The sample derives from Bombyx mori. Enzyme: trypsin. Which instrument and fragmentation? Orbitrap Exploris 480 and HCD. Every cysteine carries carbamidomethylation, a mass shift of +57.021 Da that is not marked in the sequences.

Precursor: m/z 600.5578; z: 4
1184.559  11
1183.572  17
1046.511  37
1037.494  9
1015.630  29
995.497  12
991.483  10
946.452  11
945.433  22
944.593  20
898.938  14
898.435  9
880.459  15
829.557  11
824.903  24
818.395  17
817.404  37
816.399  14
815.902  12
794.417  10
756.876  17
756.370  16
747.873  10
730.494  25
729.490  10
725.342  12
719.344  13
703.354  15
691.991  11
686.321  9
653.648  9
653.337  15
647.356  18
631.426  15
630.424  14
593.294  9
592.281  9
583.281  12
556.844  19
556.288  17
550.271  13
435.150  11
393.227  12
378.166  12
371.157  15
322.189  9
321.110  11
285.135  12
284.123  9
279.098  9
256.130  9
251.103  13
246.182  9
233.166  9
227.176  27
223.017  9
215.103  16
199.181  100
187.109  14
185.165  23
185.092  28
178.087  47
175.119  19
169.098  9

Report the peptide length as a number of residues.
Length: 19 residues.

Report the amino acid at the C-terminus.
Arginine, R.

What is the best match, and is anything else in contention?
LLVDYFHTNLHTQNFYAFR
Certainty: 90%

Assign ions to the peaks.
199.18 → a2
817.40 → y6
1046.51 → y8
227.18 → b2
824.90 → y13^2
175.12 → y1
1183.57 → y9
756.88 → y12^2+i
556.29 → y4
756.37 → y12^2
215.10 → int(VD)
703.35 → y5
816.40 → y13-17^2
187.11 → int(VD-28)
898.94 → y14^2+i
251.10 → int(DY-28)
550.27 → y13^3
995.50 → b16-17^2
378.17 → int(VDY)
583.28 → y9-18^2
393.23 → y3
815.90 → y13-18^2
285.14 → int(FH)
691.99 → y16^3
747.87 → y12-17^2
322.19 → y2
279.10 → int(DY)
592.28 → y9^2
686.32 → y5-17
898.44 → y14^2
1037.49 → y16^2
653.65 → y15^3

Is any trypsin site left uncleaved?
None were missed.

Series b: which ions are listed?
b2.